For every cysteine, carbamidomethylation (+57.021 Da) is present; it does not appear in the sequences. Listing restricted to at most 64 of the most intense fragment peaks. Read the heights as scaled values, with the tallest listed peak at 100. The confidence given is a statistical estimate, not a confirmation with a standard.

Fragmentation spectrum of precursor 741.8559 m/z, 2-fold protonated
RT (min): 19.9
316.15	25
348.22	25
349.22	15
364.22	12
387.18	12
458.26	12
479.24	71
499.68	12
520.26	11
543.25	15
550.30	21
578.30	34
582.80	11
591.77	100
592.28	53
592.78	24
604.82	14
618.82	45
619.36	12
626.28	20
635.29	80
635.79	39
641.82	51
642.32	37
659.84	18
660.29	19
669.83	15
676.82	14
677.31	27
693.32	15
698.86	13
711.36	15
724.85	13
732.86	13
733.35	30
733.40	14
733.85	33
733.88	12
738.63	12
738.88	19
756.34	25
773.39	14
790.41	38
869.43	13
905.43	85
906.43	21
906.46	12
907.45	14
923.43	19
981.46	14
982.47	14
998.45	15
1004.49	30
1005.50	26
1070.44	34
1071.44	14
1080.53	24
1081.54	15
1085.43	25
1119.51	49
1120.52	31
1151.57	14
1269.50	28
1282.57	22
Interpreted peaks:
348.22  y3
364.22  b3
479.24  b4
550.30  a5
578.30  b5
619.36  y6
641.82  y12++
693.32  b6
732.86  parent-H2O++
733.35  y7
773.39  y8-NH3
790.41  y8
905.43  y9
906.43  y9 isotope
1004.49  y10
1119.51  y11
1120.52  y11 isotope
1282.57  y12
Peptide: SLYDVDGNGTISKN
P(correct): 99%
Also possible: none
PTMs: none | Calculated monoisotopic mass: 1481.6998 Da | Intensity explained: 35% | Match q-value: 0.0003 | From protein: Recoverin (RCVRN, P35243) | Location: 107-120 | Organism: Homo sapiens | Precursor neutral mass: 1481.697 Da | Peptide ends: one end was not made by the enzyme | Stretches of unproven order: S1-L2, G9-I11, S12-N14

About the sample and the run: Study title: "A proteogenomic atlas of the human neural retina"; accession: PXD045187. Taxon: Homo sapiens. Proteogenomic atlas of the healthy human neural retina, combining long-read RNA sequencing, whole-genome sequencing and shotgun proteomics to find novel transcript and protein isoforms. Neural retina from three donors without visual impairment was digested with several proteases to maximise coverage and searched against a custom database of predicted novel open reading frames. The enzyme used for digestion was chymotrypsin. The measurements were made on timsTOF Pro 2. The fragment scans are low resolution (about ±0.5 m/z).